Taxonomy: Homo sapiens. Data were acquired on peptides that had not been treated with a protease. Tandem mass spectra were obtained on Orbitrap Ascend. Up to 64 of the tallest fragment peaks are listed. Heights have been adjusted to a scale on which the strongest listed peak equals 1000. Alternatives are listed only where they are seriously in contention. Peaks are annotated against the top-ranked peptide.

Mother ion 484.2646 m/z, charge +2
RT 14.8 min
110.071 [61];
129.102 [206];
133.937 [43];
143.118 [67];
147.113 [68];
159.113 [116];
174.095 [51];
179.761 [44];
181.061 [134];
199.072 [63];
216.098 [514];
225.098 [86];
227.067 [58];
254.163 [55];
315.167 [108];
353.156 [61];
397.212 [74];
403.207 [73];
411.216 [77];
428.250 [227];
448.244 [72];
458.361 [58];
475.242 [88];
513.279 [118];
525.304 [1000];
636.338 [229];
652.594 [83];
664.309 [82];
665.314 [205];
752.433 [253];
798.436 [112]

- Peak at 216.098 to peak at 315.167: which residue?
  The interval measures 99.069 and matches valine (V), residue mass 99.068.

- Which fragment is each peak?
  129.102,y1-H2O+
147.113,y1+
199.072,b2-NH3+
216.098,b2+
315.167,b3+
428.250,y4+
525.304,y5+
636.338,y6-NH3+
752.433,y7+

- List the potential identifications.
  SQVQPPPSK
Conf.: 99%
Runners-up: none close

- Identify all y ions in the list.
  y1, y4, y5 and y7.

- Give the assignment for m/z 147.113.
  m/z 147.113 is y1+: the last residue (K), charge 1+.

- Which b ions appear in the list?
  b2 and b3.

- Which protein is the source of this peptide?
  NCK-interacting protein with SH3 domain (NCKIPSD, Q9NZQ3), residues 256 to 264.